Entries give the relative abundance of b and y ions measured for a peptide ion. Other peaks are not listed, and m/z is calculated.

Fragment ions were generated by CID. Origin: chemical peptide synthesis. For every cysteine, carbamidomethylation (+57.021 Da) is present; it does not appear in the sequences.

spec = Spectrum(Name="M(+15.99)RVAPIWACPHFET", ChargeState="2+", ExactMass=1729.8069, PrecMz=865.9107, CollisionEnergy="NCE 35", data=[(249.108, 6, "y2"), (304.144, 15, "b2"), (396.177, 35, "y3"), (403.212, 21, "b3"), (431.182, 4, "y7^2"), (435.736, 12, "b7^2"), (471.255, 22, "b8^2"), (474.249, 122, "b4"), (524.221, 5, "y8^2"), (533.235, 115, "y4"), (551.270, 24, "b9^2"), (571.302, 8, "b5"), (599.797, 12, "b10^2"), (629.290, 14, "y10^2"), (630.288, 501, "y5"), (664.808, 11, "y11^2"), (668.326, 376, "b11^2"), (684.386, 194, "b6"), (714.342, 6, "y12^2"), (741.860, 815, "b12^2"), (790.319, 199, "y6"), (792.393, 179, "y13^2"), (806.382, 999, "b13^2"), (861.356, 1, "y7"), (870.465, 31, "b7"), (941.503, 300, "b8"), (1047.435, 208, "y8"), (1101.533, 699, "b9"), (1160.519, 12, "y9"), (1198.586, 27, "b10"), (1257.572, 180, "y10"), (1328.609, 39, "y11"), (1335.645, 66, "b11"), (1427.678, 30, "y12"), (1482.713, 2, "b12"), (1583.779, 1, "y13")])

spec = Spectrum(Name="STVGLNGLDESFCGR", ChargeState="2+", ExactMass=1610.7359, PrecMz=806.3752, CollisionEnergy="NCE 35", data=[(232.140, 38, "y2"), (288.155, 15, "b3"), (345.177, 31, "b4"), (392.171, 288, "y3"), (435.674, 16, "y7^2"), (458.261, 144, "b5"), (492.216, 19, "y8^2"), (520.727, 12, "y9^2"), (539.240, 336, "y4"), (572.304, 125, "b6"), (577.748, 43, "y10^2"), (626.271, 548, "y5"), (629.325, 30, "b7"), (634.290, 85, "y11^2"), (662.801, 280, "y12^2"), (712.335, 779, "y13^2"), (742.409, 158, "b8"), (755.314, 363, "y6"), (762.859, 44, "y14^2"), (857.436, 143, "b9"), (870.341, 999, "y7"), (983.425, 207, "y8"), (986.479, 105, "b10"), (1040.447, 821, "y9"), (1073.511, 66, "b11"), (1154.490, 997, "y10"), (1220.579, 50, "b12"), (1267.574, 101, "y11"), (1324.595, 314, "y12"), (1380.610, 59, "b13"), (1423.663, 14, "y13"), (1437.631, 29, "b14")])

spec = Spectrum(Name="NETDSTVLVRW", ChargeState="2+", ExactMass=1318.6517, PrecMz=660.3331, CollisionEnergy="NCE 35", data=[(205.097, 107, "y1"), (244.093, 244, "b2"), (345.140, 77, "b3"), (361.198, 999, "y2"), (387.237, 18, "y6^2"), (460.167, 574, "b4"), (460.267, 574, "y3"), (488.267, 14, "y8^2"), (538.790, 23, "y9^2"), (547.199, 350, "b5"), (558.288, 538, "b10^2"), (573.351, 768, "y4"), (603.312, 37, "y10^2"), (648.247, 53, "b6"), (672.419, 305, "y5"), (747.316, 203, "b7"), (773.467, 537, "y6"), (860.400, 344, "b8"), (860.499, 344, "y7"), (959.468, 364, "b9"), (975.526, 264, "y8"), (1076.573, 605, "y9"), (1115.569, 350, "b10"), (1205.616, 2, "y10")])

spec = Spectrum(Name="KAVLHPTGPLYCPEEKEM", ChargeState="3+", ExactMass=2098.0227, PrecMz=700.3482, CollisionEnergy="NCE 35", data=[(200.139, 6, "b2"), (275.179, 8, "b5^2"), (279.101, 24, "y2"), (299.208, 14, "b3"), (333.144, 6, "y5^2"), (374.229, 44, "b7^2"), (381.671, 157, "y6^2"), (402.740, 12, "b8^2"), (407.196, 82, "y3"), (412.292, 72, "b4"), (451.266, 27, "b9^2"), (461.686, 99, "y7^2"), (507.808, 210, "b10^2"), (536.238, 102, "y4"), (543.218, 92, "y8^2"), (549.351, 306, "b5"), (589.340, 341, "b11^2"), (646.404, 132, "b6"), (648.286, 150, "y10^2"), (665.281, 185, "y5"), (669.355, 999, "b12^2"), (717.882, 32, "b13^2"), (727.321, 170, "y12^2"), (747.451, 49, "b7"), (762.334, 732, "y6"), (775.847, 536, "y13^2"), (782.403, 112, "b14^2"), (804.473, 53, "b8"), (844.376, 120, "y14^2"), (846.924, 201, "b15^2"), (900.918, 41, "y15^2"), (901.525, 94, "b9"), (910.972, 290, "b16^2"), (922.365, 255, "y7"), (950.453, 56, "y16^2"), (975.493, 223, "b17^2"), (985.971, 333, "y17^2"), (1014.609, 101, "b10"), (1085.428, 135, "y8"), (1177.673, 89, "b11"), (1198.512, 29, "y9"), (1295.565, 11, "y10"), (1337.703, 26, "b12"), (1352.586, 27, "y11"), (1550.687, 14, "y13")])

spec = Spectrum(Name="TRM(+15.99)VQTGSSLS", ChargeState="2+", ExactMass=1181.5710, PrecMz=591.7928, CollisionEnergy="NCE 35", data=[(219.134, 59, "y2"), (258.156, 23, "b2"), (306.166, 36, "y3"), (367.187, 1, "b6^2"), (393.198, 32, "y4"), (395.697, 20, "b7^2"), (405.191, 12, "b3"), (439.213, 31, "b8^2"), (450.219, 73, "y5"), (482.729, 284, "b9^2"), (504.260, 173, "b4"), (539.271, 999, "b10^2"), (541.269, 14, "y10^2"), (551.267, 325, "y6"), (632.318, 391, "b5"), (679.326, 109, "y7"), (733.366, 184, "b6"), (778.394, 14, "y8"), (790.388, 75, "b7"), (877.420, 238, "b8"), (925.430, 40, "y9"), (964.452, 243, "b9"), (1077.536, 12, "b10"), (1081.531, 1, "y10")])

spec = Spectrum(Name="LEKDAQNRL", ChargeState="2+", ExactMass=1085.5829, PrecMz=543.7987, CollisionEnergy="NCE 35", data=[(243.134, 100, "b2"), (288.203, 14, "y2"), (301.174, 3, "y5^2"), (343.179, 5, "b6^2"), (371.229, 30, "b3"), (400.201, 30, "b7^2"), (402.246, 94, "y3"), (422.735, 999, "y7^2"), (478.251, 475, "b8^2"), (486.256, 162, "b4"), (487.257, 956, "y8^2"), (530.305, 90, "y4"), (557.293, 26, "b5"), (601.342, 363, "y5"), (685.352, 47, "b6"), (716.369, 592, "y6"), (799.394, 4, "b7"), (844.464, 242, "y7"), (973.506, 7, "y8")])